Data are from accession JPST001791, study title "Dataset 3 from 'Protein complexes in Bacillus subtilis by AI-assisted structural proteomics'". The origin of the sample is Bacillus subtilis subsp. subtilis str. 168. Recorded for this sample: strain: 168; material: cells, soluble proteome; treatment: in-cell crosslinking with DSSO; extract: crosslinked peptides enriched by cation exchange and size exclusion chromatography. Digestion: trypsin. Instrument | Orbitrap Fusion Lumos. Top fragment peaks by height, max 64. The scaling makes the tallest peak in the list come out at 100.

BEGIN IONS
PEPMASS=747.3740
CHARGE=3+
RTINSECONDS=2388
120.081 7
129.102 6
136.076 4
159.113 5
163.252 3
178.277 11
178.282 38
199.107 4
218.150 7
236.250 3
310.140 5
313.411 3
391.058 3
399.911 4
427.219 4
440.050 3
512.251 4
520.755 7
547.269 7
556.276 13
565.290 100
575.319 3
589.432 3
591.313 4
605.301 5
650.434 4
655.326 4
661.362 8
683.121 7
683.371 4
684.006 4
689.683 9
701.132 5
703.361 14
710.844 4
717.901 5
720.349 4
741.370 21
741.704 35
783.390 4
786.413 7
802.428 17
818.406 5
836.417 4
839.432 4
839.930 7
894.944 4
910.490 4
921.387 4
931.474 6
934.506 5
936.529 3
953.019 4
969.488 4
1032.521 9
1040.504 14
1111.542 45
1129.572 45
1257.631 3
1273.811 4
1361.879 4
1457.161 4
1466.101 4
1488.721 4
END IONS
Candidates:
#1 KVAEYGTSFGAPTEVENELAK 99%
Modified residues: none; Formula: C99H154N24O35; Precursor mass error: -0.3 ppm; Bonds covered: 10 of 20; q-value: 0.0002; From protein: Glutamate-1-semialdehyde 2,1-aminomutase (hemL, P30949); Protein positions: 80-100; Observed mass: 2239.100 Da
Annotated peaks:
- y_10²⁺, 565.29
- b_11, 1111.54
- y_10, 1129.57
- p-NH3³⁺, 741.70
- p-H2O³⁺, 741.37
- y_7, 802.43
- b_10, 1040.50
- y_6, 703.36
- b_11²⁺, 556.28
- y_9, 1032.52
- b_11-H2O²⁺, 547.27
- imm F, 120.08
- b_10²⁺, 520.76
- y_2, 218.15
- y_8, 931.47
- y_1-H2O, 129.10
- b_8-H2O, 818.41
- b_8, 836.42
- b_13²⁺, 655.33
- b_5, 591.31
- PTEV internal, 427.22
- imm Y, 136.08
- b_14-H2O²⁺, 710.84
- PT internal, 199.11
- y_12, 1257.63